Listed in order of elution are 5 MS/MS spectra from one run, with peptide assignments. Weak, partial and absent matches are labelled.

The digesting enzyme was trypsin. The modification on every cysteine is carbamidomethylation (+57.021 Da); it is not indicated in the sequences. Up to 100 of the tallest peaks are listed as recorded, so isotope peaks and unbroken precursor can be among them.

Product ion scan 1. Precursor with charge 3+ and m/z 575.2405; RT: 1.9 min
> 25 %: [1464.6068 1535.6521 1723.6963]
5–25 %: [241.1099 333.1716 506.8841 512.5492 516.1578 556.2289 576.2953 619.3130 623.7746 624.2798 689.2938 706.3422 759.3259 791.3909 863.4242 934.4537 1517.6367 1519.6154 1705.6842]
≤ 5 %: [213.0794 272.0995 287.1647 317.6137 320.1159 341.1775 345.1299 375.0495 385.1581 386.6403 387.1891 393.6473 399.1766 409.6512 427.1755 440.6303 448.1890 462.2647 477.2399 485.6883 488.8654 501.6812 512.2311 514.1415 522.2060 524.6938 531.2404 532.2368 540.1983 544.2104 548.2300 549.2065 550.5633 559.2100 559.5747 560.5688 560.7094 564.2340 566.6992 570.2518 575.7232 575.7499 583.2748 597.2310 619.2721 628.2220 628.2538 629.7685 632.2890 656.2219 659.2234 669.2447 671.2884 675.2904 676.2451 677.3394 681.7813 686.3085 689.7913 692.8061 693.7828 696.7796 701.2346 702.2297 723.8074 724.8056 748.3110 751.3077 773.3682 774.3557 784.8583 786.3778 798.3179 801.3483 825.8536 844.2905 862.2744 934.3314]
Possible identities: none found
Measured neutral mass: 1722.700 Da

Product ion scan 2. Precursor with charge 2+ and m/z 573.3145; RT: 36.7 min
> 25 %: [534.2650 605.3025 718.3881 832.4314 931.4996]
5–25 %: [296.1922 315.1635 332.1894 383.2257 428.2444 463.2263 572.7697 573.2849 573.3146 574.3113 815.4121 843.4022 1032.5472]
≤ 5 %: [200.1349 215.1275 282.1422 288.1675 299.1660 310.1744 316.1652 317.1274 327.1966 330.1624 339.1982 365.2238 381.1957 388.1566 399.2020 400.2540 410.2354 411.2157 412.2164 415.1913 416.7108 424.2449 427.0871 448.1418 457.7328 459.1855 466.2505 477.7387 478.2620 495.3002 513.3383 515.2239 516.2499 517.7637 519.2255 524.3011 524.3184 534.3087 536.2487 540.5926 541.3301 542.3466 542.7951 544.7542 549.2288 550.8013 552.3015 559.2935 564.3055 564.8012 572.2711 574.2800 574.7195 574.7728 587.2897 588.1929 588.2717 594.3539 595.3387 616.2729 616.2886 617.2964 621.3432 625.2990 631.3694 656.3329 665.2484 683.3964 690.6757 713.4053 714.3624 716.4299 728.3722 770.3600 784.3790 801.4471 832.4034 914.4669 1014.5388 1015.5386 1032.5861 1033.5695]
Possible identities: no peptide assigned
Measured neutral mass: 1144.614 Da

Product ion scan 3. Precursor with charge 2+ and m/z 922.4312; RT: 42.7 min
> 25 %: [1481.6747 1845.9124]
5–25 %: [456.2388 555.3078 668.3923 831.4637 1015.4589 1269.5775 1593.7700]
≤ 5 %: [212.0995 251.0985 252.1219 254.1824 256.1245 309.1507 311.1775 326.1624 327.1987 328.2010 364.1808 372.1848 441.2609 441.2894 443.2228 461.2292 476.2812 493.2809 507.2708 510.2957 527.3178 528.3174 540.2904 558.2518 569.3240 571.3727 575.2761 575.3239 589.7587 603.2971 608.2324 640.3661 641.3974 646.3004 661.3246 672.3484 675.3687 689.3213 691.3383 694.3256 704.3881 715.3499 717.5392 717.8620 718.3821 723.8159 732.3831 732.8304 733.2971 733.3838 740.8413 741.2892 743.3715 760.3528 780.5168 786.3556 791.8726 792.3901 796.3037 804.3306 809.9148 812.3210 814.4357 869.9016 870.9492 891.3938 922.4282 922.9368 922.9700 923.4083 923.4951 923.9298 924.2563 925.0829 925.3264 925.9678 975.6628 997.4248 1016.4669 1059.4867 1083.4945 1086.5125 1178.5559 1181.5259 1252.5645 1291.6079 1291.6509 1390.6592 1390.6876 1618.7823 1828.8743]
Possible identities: no confident match
Measured neutral mass: 1842.848 Da

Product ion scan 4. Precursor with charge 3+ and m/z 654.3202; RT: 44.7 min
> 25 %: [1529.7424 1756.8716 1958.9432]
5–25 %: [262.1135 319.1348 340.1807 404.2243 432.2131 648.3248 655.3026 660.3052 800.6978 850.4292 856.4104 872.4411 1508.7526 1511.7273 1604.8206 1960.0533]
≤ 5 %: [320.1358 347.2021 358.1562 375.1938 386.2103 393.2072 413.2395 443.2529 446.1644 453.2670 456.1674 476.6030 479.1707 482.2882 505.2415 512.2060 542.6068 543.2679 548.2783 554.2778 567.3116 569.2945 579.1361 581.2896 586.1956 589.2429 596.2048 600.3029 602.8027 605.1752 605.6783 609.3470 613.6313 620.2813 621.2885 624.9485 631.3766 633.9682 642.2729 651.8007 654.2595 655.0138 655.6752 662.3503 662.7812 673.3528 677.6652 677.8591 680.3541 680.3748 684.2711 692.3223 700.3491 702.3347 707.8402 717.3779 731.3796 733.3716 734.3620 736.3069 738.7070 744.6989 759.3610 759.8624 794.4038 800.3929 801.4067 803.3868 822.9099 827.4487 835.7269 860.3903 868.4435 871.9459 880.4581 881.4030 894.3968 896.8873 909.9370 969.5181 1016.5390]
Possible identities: unassigned
Measured neutral mass: 1959.939 Da

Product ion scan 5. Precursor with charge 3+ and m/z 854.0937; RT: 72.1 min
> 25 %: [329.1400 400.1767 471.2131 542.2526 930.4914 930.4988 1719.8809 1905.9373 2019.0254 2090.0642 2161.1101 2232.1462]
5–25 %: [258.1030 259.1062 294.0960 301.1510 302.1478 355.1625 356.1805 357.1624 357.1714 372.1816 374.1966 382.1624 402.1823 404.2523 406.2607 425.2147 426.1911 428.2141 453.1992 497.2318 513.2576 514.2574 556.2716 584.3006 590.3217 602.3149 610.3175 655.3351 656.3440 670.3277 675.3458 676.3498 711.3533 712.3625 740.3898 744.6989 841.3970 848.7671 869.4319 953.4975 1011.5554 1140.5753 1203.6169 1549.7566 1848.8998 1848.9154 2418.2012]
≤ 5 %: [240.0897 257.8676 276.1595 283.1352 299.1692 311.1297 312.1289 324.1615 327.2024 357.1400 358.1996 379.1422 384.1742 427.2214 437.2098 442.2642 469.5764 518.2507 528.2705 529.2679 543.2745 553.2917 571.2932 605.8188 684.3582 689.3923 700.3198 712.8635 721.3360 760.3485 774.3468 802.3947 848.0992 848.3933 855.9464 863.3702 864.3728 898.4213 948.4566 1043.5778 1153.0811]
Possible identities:
1) AADAAAAIGEGLQAFCIPGSVADTRK | high
Monoisotopic mass: 2559.2751 Da
Measured neutral mass: 2559.259 Da
Fragment ions:
| m/z | ion |
|---|---|
| 258.1030 | b3 |
| 299.1692 | int. GLQ |
| 301.1510 | a4 |
| 311.1297 | b4-H2O |
| 327.2024 | int. AAAI |
| 329.1400 | b4 |
| 379.1422 | int. AFC |
| 382.1624 | b5-H2O |
| 400.1767 | b5 |
| 404.2523 | y3 |
| 428.2141 | int. EGLQ |
| 453.1992 | b6-H2O |
| 471.2131 | b6 |
| 514.2574 | a7 |
| 542.2526 | b7 |
| 590.3217 | y5 |
| 602.3149 | y11++ |
| 655.3351 | b8 |
| 689.3923 | y6 |
| 711.3533 | y13++ |
| 712.3625 | b9 |
| 841.3970 | b10 |
| 848.0992 | precursor-H2O+++ |
| 898.4213 | b11 |
| 930.4988 | y9 |
| 1043.5778 | y10 |
| 1203.6169 | y11 |
| 1549.7566 | y14 |
| 1719.8809 | y16 |
| 1848.9154 | y17 |
| 1905.9373 | y18 |
| 2019.0254 | y19 |
| 2090.0642 | y20 |
| 2161.1101 | y21 |
| 2232.1462 | y22 |
| 2418.2012 | y24 |